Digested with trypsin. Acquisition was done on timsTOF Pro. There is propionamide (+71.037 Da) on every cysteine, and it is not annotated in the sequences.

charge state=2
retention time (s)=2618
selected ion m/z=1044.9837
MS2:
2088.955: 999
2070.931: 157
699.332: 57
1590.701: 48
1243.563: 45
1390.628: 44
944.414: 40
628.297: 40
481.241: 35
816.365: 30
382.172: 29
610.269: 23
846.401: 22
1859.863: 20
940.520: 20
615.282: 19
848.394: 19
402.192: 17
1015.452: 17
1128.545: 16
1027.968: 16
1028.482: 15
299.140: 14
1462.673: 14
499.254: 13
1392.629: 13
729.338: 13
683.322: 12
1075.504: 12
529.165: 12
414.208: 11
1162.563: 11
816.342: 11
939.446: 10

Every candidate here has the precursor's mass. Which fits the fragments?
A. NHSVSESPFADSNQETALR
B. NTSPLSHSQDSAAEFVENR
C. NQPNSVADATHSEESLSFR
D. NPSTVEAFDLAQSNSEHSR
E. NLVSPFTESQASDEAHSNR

The answer is NPSTVEAFDLAQSNSEHSR, option D. Compare the matched b and y ions: 0 for A, 0 for B, 0 for C, 15 for D and 0 for E.

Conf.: 99%
Fragment annotation: 615.28 = y5+; 729.34 = y6+; 816.37 = y7+; 944.41 = y8+; 1015.45 = y9+; 1128.55 = y10+; 1243.56 = y11+; 1390.63 = y12+; 1590.70 = y14+; 939.45 = y17++; 299.14 = b3+; 499.25 = b5+; 628.30 = b6+; 699.33 = b7+; 846.40 = b8+; 1859.86 = y17-H2O+; 382.17 = b4-H2O+; 481.24 = b5-H2O+; 2088.96 = precursor+